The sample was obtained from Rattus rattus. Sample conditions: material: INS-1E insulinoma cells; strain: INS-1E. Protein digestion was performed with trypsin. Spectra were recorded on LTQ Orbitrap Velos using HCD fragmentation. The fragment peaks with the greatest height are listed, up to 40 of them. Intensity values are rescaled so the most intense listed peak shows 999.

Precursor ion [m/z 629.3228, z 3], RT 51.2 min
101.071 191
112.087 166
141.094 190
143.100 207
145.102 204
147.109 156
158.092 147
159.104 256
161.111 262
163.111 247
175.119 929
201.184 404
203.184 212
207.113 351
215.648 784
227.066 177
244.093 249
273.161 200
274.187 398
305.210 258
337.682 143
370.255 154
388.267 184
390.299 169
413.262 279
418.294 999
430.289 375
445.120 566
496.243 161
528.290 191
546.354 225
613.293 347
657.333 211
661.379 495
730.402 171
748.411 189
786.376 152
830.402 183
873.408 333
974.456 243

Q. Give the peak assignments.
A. y1 +R at 175.12 | y2 +V at 274.19 | y3 +R at 430.29 | y3 2+ at 215.65 | y4 2+ +D at 273.16 | y5 2+ +E at 337.68 | y8 2+ +TSE at 496.24 | y10 2+ +SF at 613.29 | b1 +(itraq8)-I at 418.29 | b2 +Q at 546.35 | b3 +D at 661.38 | b4 +S at 748.41 | y1-NH3 at 158.09 | y3-NH3 at 413.26 | y4-NH3 at 528.29 | y5-NH3 at 657.33 | y6-NH3 at 786.38 | y7-NH3 at 873.41 | y8-NH3 at 974.46 | b4-H2O at 730.40 | a1 at 390.30 | internal-QD at 244.09 | immonium Q at 101.07 | immonium R-NH3 at 112.09 | whole tag at 305.21

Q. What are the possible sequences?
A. (itraq8)-IQDSFTSEEDRVR
How sure: 0.99